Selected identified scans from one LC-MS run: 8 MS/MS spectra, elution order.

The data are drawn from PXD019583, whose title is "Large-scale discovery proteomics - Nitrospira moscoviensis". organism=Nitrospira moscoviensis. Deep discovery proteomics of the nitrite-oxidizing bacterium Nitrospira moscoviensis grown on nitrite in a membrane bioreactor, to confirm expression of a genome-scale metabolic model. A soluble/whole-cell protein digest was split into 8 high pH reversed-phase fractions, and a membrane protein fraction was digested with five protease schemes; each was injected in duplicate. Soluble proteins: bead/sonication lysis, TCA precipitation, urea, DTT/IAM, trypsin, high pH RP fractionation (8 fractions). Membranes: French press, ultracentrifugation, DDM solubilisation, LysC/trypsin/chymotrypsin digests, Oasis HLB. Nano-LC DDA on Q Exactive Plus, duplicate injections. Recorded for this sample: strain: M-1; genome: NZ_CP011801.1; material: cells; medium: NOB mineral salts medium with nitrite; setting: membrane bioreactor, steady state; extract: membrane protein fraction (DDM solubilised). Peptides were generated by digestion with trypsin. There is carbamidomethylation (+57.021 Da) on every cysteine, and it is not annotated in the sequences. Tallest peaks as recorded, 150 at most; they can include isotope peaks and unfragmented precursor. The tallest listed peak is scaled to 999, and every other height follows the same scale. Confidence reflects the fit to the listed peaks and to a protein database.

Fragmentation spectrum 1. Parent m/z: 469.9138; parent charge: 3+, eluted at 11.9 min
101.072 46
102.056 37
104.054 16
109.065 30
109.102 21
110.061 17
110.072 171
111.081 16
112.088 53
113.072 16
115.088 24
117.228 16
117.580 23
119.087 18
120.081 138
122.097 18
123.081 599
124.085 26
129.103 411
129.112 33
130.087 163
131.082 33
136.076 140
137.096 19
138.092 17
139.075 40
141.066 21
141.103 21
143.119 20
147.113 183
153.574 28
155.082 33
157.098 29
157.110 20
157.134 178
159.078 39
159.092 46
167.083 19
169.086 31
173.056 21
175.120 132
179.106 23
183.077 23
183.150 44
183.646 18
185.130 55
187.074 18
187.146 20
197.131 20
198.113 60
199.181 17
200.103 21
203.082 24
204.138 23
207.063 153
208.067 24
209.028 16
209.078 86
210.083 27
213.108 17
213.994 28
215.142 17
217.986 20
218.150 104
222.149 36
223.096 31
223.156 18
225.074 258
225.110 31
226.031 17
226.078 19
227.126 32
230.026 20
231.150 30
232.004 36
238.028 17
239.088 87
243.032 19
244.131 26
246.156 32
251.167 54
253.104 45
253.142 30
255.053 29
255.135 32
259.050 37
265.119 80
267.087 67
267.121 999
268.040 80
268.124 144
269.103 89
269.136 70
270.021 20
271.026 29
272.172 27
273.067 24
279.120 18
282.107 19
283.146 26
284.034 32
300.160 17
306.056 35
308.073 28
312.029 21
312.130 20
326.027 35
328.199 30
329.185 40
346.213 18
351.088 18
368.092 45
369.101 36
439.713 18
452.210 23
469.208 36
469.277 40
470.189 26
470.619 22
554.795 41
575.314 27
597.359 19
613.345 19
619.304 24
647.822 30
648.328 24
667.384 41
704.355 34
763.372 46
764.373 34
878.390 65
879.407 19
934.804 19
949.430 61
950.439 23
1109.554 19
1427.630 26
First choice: LADGRIYTGDQAK [90%]
Molecular formula: C60H98N18O21
Share of listed intensity explained: 21%
Source protein: Putative Signal peptide peptidase SppA (NITMOv2_3323, A0A0K2GFI8)
Location: 228-240
Organism: Nitrospira moscoviensis
Precursor neutral mass: 1406.720 Da
Order taken from the database: G4-Y7, T8-D10
Assigned peaks:
| m/z | ion |
|---|---|
| 101.07 | Imm-Q |
| 112.09 | Imm-R-NH3 |
| 129.10 | y1-H2O |
| 130.09 | y1-NH3 |
| 136.08 | Imm-Y |
| 147.11 | y1 |
| 157.13 | a2 |
| 185.13 | b2 |
| 218.15 | y2 |
| 300.16 | b3 |
| 328.20 | y3-H2O |
| 329.19 | y3-NH3 |
| 346.21 | y3 |
| 439.71 | y8-NH3²⁺ |
| 554.80 | y10²⁺ |
| 619.30 | y6 |
| 647.82 | y12²⁺ |
| 648.33 | y12²⁺ isotope |

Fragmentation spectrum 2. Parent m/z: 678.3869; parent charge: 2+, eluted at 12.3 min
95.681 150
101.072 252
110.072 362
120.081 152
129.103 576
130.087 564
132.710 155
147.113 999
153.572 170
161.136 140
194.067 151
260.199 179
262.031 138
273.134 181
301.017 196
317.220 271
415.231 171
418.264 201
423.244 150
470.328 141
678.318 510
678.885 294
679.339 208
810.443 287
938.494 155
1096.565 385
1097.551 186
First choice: QSVREPLQTGIK [90%]
Molecular formula: C58H102N18O19
Share of listed intensity explained: 53%
Source protein: ATP synthase subunit alpha (atpA, A0A0K2G725)
Location: 140-151
Organism: Nitrospira moscoviensis
Precursor neutral mass: 1354.759 Da
Order taken from the database: Q1-L7
Assigned peaks:
| m/z | ion |
|---|---|
| 101.07 | a1 |
| 129.10 | y1-H2O |
| 130.09 | y1-NH3 |
| 147.11 | y1 |
| 260.20 | y2 |
| 317.22 | y3 |
| 418.26 | y4 |
| 810.44 | b7 |
| 938.49 | b8 |
| 1096.57 | b10 |

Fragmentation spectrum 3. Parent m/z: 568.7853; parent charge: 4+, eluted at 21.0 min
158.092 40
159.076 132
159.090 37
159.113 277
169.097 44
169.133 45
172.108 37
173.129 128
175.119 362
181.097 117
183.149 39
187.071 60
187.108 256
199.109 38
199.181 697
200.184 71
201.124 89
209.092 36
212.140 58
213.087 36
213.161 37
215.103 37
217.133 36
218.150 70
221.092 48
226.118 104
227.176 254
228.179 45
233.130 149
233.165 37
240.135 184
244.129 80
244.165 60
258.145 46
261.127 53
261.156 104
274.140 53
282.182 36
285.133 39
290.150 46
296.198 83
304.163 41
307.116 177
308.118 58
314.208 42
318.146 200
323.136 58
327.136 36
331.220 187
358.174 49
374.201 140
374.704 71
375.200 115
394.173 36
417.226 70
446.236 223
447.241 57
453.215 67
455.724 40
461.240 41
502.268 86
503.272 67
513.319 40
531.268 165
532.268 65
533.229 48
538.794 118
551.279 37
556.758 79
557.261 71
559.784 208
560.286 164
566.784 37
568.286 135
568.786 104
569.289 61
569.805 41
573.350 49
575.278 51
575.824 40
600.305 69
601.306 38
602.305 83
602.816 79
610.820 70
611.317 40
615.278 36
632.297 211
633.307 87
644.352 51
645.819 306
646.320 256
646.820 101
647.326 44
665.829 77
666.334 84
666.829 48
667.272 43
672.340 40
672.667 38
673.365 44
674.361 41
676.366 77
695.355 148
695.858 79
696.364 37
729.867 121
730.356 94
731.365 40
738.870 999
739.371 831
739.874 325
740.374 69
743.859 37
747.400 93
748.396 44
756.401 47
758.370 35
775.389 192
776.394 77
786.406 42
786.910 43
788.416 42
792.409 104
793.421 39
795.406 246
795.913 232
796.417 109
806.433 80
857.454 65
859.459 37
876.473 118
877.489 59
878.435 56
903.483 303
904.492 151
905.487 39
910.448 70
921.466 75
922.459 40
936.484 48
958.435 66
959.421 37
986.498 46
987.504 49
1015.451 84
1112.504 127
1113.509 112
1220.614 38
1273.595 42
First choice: GSLPYRNPFKPGYYGEANNK [90%]
Molecular formula: C104H150N28O30
Share of listed intensity explained: 11%
Source protein: Putative Tn7-like transposition protein C (NITMOv2_0118, A0A0K2G6J0)
Location: 100-119
Organism: Nitrospira moscoviensis
Precursor neutral mass: 2271.112 Da
Order taken from the database: G1-L3, P4-N7, P8-K10, A17-N18, N19-K20
Assigned peaks:
| m/z | ion |
|---|---|
| 240.14 | b3-H2O |
| 244.13 | y2-NH3 |
| 258.15 | b3 |
| 261.16 | y2 |
| 358.17 | y3-NH3 |
| 446.24 | y4 |
| 447.24 | y4 isotope |
| 556.76 | y10²⁺ |
| 557.26 | y10²⁺ isotope |
| 568.79 | prec⁴⁺ |
| 575.28 | y5 |
| 615.28 | y6-NH3 |
| 632.30 | y6 |
| 672.34 | y17³⁺ |
| 788.42 | b7 |
| 958.44 | y8 |
| 1015.45 | y9 |
| 1112.50 | y10 |
| 1113.51 | y10 isotope |

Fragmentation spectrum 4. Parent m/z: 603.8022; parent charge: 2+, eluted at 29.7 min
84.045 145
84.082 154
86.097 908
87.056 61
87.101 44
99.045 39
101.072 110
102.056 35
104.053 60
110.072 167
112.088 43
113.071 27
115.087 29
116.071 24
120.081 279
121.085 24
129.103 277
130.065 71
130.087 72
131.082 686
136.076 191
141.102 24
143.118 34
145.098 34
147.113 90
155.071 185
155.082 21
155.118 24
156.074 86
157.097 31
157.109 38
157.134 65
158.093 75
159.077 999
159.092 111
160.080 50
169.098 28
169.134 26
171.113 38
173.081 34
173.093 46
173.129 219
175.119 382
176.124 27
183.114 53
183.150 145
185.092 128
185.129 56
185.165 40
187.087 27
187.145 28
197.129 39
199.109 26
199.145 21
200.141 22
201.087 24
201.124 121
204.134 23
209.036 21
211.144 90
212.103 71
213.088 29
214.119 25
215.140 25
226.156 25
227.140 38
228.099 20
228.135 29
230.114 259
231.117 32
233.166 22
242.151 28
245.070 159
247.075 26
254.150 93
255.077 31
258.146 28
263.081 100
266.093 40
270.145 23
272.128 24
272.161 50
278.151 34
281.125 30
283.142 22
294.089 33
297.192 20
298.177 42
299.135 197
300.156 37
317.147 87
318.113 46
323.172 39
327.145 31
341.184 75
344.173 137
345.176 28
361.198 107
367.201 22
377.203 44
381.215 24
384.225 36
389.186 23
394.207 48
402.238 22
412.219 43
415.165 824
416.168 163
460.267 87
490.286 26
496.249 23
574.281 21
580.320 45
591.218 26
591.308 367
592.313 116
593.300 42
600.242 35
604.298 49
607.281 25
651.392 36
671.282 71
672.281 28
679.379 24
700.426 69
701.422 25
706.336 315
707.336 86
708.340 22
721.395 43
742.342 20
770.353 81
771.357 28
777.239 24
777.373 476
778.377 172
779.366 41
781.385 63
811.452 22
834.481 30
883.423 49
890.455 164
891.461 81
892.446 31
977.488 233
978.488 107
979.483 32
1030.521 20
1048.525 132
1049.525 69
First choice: SAASLADMVWR [99%]
Molecular formula: C52H83N15O16S
Share of listed intensity explained: 55%
Source protein: Uncharacterized protein (NITMOv2_2413, A0A0K2GD02)
Location: 25-35
Organism: Nitrospira moscoviensis
Precursor neutral mass: 1205.590 Da
Order taken from the database: S1-A2
Assigned peaks:
| m/z | ion |
|---|---|
| 86.10 | Imm-L/I |
| 87.10 | Imm-L/I isotope |
| 104.05 | Imm-M |
| 112.09 | Imm-R-NH3 |
| 131.08 | a2 |
| 157.11 | y1-H2O |
| 157.13 | internal-LA-CO |
| 158.09 | y1-NH3 |
| 159.08 | b2 |
| 159.09 | Imm-W |
| 160.08 | b2 isotope |
| 173.13 | internal-SL-CO |
| 175.12 | y1 |
| 176.12 | y1 isotope |
| 183.11 | internal-SL-H2O |
| 185.13 | internal-LA |
| 201.12 | internal-SL |
| 212.10 | b3-H2O |
| 230.11 | b3 |
| 231.12 | internal-MV |
| 247.08 | internal-DM |
| 254.15 | internal-ASL-H2O |
| 272.16 | internal-ASL |
| 299.14 | b4-H2O |
| 300.16 | internal-LAD |
| 317.15 | b4 |
| 318.11 | internal-ADM |
| 344.17 | y2-NH3 |
| 345.18 | y2-NH3 isotope |
| 361.20 | y2 |
| 389.19 | y6²⁺ |
| 412.22 | b5-H2O |
| 460.27 | y3 |
| 574.28 | y4-NH3 |
| 591.31 | y4 |
| 592.31 | y4 isotope |
| 706.34 | y5 |
| 707.34 | y5 isotope |
| 708.34 | y5 2nd isotope |
| 777.37 | y6 |
| 778.38 | y6 isotope |
| 890.46 | y7 |
| 891.46 | y7 isotope |
| 977.49 | y8 |
| 978.49 | y8 isotope |
| 1030.52 | y9-H2O |
| 1048.53 | y9 |
| 1049.53 | y9 isotope |

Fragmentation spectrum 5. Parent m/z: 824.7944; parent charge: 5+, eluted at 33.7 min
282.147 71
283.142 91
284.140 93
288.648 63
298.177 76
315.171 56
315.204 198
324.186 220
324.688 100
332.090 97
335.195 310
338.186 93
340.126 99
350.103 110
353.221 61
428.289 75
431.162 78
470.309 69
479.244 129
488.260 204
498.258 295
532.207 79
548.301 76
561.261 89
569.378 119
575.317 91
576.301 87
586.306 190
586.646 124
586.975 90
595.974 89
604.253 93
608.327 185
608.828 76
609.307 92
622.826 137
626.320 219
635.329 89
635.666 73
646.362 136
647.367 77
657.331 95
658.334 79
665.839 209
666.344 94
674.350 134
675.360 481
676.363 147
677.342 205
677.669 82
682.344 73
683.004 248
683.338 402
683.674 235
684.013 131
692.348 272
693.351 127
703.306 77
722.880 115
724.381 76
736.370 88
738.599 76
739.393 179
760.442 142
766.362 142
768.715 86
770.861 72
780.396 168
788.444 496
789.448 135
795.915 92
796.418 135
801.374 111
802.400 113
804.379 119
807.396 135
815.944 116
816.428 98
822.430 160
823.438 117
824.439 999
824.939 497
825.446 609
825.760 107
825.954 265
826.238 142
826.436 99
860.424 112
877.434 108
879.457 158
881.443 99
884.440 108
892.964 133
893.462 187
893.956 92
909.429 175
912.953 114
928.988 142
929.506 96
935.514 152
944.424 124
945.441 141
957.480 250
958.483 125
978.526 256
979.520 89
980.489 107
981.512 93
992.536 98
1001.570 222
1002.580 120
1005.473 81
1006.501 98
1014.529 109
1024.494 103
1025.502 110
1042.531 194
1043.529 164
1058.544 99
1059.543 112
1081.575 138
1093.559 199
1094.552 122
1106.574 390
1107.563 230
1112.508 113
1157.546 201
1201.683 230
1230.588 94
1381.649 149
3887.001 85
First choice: AGRQYVIFGNHSLFGHFDWANTGYSHDGVM[+15.9949]LQYSTK [99%]
Molecular formula: C187H263N51O54S
Share of listed intensity explained: 38%
Source protein: Alginate export domain-containing protein (NITMOv2_4425, A0A0K2GIM6)
Location: 217-252
Organism: Nitrospira moscoviensis
Precursor neutral mass: 4118.936 Da
Order taken from the database: A1-Y5, H11-S12, L13-F14, G15-H16, F17-D18, N21-T22, G23-Y24, S25-H26, G28-M30, S34-K36
Assigned peaks:
| m/z | ion |
|---|---|
| 288.65 | b5²⁺ |
| 335.20 | y3 |
| 338.19 | b6²⁺ |
| 340.13 | internal-SHD |
| 488.26 | b9-NH3²⁺ |
| 498.26 | y4 |
| 576.30 | b5 |
| 626.32 | y5 |
| 647.37 | a6 |
| 657.33 | b12-NH3²⁺ |
| 665.84 | b12²⁺ |
| 666.34 | b12²⁺ isotope |
| 675.36 | b6 |
| 676.36 | b6 isotope |
| 683.00 | b18³⁺ |
| 683.34 | b18³⁺ isotope |
| 683.67 | b18³⁺ 2nd isotope |
| 684.01 | b18³⁺ 3rd isotope |
| 739.39 | y6 |
| 768.72 | b20³⁺ |
| 788.44 | b7 |
| 789.45 | b7 isotope |
| 795.92 | b14²⁺ |
| 796.42 | b14²⁺ isotope |
| 801.37 | y14²⁺ |
| 884.44 | b16-NH3²⁺ |
| 892.96 | b16²⁺ |
| 893.46 | b16²⁺ isotope |
| 893.96 | b16²⁺ 2nd isotope |
| 935.51 | b8 |
| 944.42 | y17²⁺ |
| 957.48 | b17-H2O²⁺ |
| 978.53 | y9-CH4SO |
| 992.54 | b9 |
| 1005.47 | y26³⁺ |
| 1025.50 | y9-NH3 |
| 1042.53 | y9 |
| 1043.53 | y9 isotope |
| 1093.56 | y10-CH4SO |
| 1106.57 | b10 |
| 1157.55 | y10 |
| 1381.65 | y12 |

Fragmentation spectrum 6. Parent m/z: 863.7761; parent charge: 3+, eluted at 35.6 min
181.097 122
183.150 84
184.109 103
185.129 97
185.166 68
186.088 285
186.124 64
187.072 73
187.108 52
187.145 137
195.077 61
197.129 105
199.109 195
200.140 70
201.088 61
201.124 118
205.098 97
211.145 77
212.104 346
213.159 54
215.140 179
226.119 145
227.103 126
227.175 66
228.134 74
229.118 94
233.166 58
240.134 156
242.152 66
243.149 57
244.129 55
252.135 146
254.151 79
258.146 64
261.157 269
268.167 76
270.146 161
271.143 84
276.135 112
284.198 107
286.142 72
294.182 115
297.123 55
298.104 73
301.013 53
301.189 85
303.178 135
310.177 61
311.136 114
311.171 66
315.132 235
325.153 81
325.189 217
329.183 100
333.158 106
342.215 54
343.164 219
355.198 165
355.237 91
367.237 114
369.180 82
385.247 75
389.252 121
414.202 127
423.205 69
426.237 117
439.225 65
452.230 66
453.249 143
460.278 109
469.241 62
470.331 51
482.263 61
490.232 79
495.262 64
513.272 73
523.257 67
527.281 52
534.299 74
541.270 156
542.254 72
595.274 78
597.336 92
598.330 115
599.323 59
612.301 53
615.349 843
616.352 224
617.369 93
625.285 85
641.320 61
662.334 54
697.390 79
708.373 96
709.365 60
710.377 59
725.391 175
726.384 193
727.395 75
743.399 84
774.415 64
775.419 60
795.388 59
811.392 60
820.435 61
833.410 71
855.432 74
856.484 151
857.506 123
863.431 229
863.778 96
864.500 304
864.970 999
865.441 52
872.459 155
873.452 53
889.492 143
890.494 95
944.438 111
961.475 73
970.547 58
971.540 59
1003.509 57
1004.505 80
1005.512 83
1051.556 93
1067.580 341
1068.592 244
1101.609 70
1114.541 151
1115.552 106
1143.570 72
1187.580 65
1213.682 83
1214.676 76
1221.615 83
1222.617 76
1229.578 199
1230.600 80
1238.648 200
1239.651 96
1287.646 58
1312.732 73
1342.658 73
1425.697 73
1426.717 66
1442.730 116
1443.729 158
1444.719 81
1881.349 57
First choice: APTLNDLFFQGFGNPNLQPEKNK [99%]
Molecular formula: C118H177N31O35
Share of listed intensity explained: 37%
Source protein: Putative Vitamin B12 transporter BtuB (NITMOv2_1830, A0A0K2GBC1)
Location: 458-480
Organism: Nitrospira moscoviensis
Precursor neutral mass: 2588.306 Da
Order taken from the database: A1-T3, L4-D6, F9-Q10, G11-F12, G13-N14, P19-E20, N22-K23
Assigned peaks:
| m/z | ion |
|---|---|
| 242.15 | a3 |
| 243.15 | y2-H2O |
| 244.13 | y2-NH3 |
| 252.14 | b3-H2O |
| 261.16 | y2 |
| 270.15 | b3 |
| 311.17 | internal-TLN-H2O |
| 325.19 | internal-PNL |
| 329.18 | internal-TLN |
| 333.16 | internal-FQG |
| 343.16 | internal-LND |
| 355.20 | internal-PEK |
| 389.25 | y3 |
| 423.21 | internal-FFQ |
| 426.24 | internal-PTLN |
| 453.25 | internal-PNLQ |
| 469.24 | internal-PEKN |
| 490.23 | internal-NDLF |
| 523.26 | internal-DLFF |
| 534.30 | y9²⁺ |
| 595.27 | b6-NH3 |
| 597.34 | y5-H2O |
| 598.33 | y5-NH3 |
| 612.30 | b6 |
| 615.35 | y5 |
| 616.35 | y5 isotope |
| 697.39 | a7 |
| 708.37 | b7-NH3 |
| 725.39 | b7 |
| 726.38 | y6-NH3 |
| 743.40 | y6 |
| 855.43 | b8-NH3 |
| 856.48 | y7 |
| 863.78 | prec³⁺ |
| 872.46 | b8 |
| 970.55 | y8 |
| 1067.58 | y9 |
| 1068.59 | y9 isotope |
| 1187.58 | b11-NH3 |
| 1221.62 | y11-NH3 |
| 1222.62 | y11-NH3 isotope |
| 1238.65 | y11 |
| 1239.65 | y11 isotope |
| 1425.70 | y13-NH3 |
| 1442.73 | y13 |
| 1443.73 | y13 isotope |
Another precursor seems to contribute: GQEVVLNEALNVIEAK, charge 2, m/z 863.48; its peaks: b2 186.09, b3 315.13, b4 414.20, y4 460.28, b5 513.27, y11 1213.68

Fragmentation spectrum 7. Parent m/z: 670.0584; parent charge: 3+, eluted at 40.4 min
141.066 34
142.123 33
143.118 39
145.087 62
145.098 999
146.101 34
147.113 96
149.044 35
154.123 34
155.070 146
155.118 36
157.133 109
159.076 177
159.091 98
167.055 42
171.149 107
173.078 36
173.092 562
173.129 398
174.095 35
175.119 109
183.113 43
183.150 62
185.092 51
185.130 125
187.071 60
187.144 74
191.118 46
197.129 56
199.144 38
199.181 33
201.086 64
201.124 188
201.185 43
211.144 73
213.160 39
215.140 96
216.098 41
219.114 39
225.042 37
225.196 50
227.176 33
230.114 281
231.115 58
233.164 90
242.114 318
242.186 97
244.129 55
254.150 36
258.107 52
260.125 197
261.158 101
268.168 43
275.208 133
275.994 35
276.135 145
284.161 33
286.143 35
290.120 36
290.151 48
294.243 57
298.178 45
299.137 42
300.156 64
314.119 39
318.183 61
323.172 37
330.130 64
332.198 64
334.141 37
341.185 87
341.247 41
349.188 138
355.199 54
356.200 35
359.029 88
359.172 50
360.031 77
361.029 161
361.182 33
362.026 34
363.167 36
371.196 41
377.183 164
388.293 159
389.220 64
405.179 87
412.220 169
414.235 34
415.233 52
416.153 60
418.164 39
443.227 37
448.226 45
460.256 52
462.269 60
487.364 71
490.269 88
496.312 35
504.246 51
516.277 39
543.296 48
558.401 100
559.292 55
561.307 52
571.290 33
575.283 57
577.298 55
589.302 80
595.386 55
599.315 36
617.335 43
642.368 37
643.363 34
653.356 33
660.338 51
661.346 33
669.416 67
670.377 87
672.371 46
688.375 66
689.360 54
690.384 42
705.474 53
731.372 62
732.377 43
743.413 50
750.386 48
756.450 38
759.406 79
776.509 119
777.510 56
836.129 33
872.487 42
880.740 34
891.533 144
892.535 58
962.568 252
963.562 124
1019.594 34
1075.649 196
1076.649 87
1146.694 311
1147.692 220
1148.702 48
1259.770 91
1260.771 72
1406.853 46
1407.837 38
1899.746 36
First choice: TASITGAFIALADAFAVLKK [99%]
Molecular formula: C94H154N22O26
Share of listed intensity explained: 46%
Source protein: Ribonuclease PH (rph, A0A0K2GCU8)
Location: 134-153
Organism: Nitrospira moscoviensis
Precursor neutral mass: 2007.153 Da
Order taken from the database: T1-A2, I4-A7
Assigned peaks:
| m/z | ion |
|---|---|
| 145.10 | a2 |
| 146.10 | a2 isotope |
| 147.11 | y1 |
| 173.09 | b2 |
| 174.10 | b2 isotope |
| 230.11 | internal-TGA |
| 231.12 | internal-TGA isotope |
| 242.11 | b3-H2O |
| 258.11 | internal-ADA |
| 260.13 | b3 |
| 275.21 | y2 |
| 276.14 | internal-GAF |
| 290.15 | internal-AFA |
| 300.16 | internal-LAD |
| 318.18 | internal-FAV |
| 332.20 | internal-AFI |
| 334.14 | internal-DAF |
| 355.20 | b4-H2O |
| 371.20 | internal-ALAD |
| 377.18 | internal-TGAF |
| 388.29 | y3 |
| 389.22 | internal-GAFI |
| 405.18 | internal-ADAF |
| 487.36 | y4 |
| 558.40 | y5 |
| 705.47 | y6 |
| 731.37 | b8-H2O |
| 732.38 | b8-H2O isotope |
| 776.51 | y7 |
| 777.51 | y7 isotope |
| 891.53 | y8 |
| 892.54 | y8 isotope |
| 962.57 | y9 |
| 1075.65 | y10 |
| 1076.65 | y10 isotope |
| 1146.69 | y11 |
| 1147.69 | y11 isotope |
| 1148.70 | y11 2nd isotope |
| 1259.77 | y12 |
| 1260.77 | y12 isotope |
| 1406.85 | y13 |

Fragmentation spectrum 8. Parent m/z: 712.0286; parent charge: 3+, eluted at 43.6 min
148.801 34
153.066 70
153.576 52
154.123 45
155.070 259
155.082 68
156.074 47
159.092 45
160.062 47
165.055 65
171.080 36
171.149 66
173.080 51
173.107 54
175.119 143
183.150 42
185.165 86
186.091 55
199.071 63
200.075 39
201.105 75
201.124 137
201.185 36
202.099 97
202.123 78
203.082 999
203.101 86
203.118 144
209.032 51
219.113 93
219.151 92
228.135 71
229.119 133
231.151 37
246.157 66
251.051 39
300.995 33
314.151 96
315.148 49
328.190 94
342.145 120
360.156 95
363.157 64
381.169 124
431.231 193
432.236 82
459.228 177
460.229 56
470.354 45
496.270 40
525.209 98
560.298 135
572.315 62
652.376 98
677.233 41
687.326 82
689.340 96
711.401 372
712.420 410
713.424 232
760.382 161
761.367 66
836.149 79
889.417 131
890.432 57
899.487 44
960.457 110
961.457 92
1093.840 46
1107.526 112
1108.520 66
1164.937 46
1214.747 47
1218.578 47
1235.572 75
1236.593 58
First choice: [-17.0265]-QTFVLDLVQFAEAEQWAR [99%]
Molecular formula: C99H144N24O29
Share of listed intensity explained: 30%
Source protein: Uncharacterized protein (NITMOv2_2441, A0A0K2GDA6)
Location: 98-115
Organism: Nitrospira moscoviensis
Precursor neutral mass: 2133.064 Da
Order taken from the database: Q1-F3, L7-V8, Q15-W16
Assigned peaks:
| m/z | ion |
|---|---|
| 159.09 | Imm-W |
| 175.12 | y1 |
| 246.16 | y2 |
| 328.19 | internal-VLD |
| 342.15 | b3-H2O |
| 360.16 | b3 |
| 431.23 | a4 |
| 432.24 | a4 isotope |
| 459.23 | b4 |
| 460.23 | b4 isotope |
| 560.30 | y4 |
| 572.32 | b5 |
| 687.33 | b6 |
| 689.34 | y5 |
| 760.38 | y6 |
| 889.42 | y7 |
| 899.49 | b8 |
| 960.46 | y8 |
| 961.46 | y8 isotope |
| 1107.53 | y9 |
| 1108.52 | y9 isotope |
| 1218.58 | y10-NH3 |
| 1235.57 | y10 |